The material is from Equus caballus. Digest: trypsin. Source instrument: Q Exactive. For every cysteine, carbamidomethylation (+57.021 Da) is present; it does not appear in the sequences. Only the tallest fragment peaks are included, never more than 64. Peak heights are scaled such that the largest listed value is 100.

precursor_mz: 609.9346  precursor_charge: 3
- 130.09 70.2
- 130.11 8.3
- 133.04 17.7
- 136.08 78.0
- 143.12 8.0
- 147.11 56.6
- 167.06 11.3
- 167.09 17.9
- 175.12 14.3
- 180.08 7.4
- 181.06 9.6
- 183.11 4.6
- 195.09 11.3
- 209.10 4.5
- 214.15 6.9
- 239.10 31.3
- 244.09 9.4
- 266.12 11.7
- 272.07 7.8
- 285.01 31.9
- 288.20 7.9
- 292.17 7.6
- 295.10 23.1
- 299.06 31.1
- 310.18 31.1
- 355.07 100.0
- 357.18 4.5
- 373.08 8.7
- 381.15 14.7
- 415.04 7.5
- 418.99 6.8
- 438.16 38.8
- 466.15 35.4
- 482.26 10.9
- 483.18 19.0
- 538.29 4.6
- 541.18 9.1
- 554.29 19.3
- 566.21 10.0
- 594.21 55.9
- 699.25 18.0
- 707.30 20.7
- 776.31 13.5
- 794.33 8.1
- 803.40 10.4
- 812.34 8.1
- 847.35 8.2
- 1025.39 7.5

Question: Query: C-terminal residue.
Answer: Residue: lysine (K).

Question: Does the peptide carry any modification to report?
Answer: Modified: yes (cyclisation to pyroglutamate on the N-terminus).

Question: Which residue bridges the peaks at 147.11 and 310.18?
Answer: Observed 163.07, residue mass 163.06, matched to tyrosine (Y).

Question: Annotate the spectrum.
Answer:
130.09: y1-17
133.04: immonium C(cam)
136.08: immonium Y
147.11: y1
167.09: GH-28 internal
195.09: GH internal
244.09: QD internal
266.12: HQ internal
272.07: b2
292.17: y2-18
310.18: y2
357.18: QDI internal
381.15: HQD internal
438.16: a4
466.15: b4
483.18: CGHQ internal
538.29: y4
541.18: CHQD internal
566.21: a5
594.21: b5
707.30: b6
776.31: b7-18
794.33: b7
803.40: y6
847.35: b8-18
1025.39: b9

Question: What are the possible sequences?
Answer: {"[Gln->pyro-Glu]-QCGHQISACHQDIYK": 0.99}

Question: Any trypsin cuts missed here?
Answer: None.

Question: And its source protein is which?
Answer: Kallikrein B1 (KLKB1, A0A9L0S4R5), residues 103 to 117.

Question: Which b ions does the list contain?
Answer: b2, b4, b5, b6, b7 and b9.

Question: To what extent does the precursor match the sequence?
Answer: The calculated m/z equals 609.9349; accordingly, the error equals -0.5 ppm.